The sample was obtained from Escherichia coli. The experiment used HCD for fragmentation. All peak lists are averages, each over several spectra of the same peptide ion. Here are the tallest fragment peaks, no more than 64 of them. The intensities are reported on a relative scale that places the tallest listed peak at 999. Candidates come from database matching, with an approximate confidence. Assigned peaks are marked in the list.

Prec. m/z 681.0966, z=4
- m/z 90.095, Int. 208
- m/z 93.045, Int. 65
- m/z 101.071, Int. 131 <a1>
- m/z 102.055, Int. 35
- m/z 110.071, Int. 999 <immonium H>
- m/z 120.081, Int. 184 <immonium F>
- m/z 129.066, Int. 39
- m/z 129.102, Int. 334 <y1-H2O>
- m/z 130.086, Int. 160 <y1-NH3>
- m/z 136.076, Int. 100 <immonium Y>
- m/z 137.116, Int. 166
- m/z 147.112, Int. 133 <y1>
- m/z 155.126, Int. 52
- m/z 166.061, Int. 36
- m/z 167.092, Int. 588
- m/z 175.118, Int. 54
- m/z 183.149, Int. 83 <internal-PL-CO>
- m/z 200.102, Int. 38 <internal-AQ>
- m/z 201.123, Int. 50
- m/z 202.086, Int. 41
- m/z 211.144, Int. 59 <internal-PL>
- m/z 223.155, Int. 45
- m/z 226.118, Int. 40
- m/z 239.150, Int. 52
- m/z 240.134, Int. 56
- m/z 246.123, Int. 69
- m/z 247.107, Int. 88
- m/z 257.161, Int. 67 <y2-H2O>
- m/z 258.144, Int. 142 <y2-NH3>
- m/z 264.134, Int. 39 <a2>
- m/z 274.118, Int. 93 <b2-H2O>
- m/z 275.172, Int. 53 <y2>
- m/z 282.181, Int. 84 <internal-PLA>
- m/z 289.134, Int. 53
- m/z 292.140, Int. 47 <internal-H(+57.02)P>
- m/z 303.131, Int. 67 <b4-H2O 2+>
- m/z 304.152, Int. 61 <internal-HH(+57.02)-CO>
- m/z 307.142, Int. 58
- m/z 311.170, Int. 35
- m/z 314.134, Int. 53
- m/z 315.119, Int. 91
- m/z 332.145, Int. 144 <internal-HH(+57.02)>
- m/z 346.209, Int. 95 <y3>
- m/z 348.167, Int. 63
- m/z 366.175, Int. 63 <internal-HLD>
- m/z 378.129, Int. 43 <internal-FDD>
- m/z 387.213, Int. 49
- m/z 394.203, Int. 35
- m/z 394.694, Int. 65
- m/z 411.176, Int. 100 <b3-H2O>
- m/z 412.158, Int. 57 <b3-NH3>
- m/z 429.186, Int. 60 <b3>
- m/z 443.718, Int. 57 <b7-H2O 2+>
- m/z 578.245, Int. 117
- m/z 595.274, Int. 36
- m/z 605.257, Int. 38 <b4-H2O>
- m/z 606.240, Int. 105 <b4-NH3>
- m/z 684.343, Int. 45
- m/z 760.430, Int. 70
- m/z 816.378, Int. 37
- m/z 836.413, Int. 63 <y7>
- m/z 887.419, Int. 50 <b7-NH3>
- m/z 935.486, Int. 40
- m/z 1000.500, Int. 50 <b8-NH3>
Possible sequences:
- QYHH(+57.02)PLAIHLDHHTKFDDIAQK	probable, 90%
PTMs: carbamidomethylation on H4
Formula: C123H181N37O34
Theoretical neutral mass: 2720.3572 Da
Bond coverage: 5 of 21
Residues the ladder does not order: Q1-H3, H4-K15, F16-I19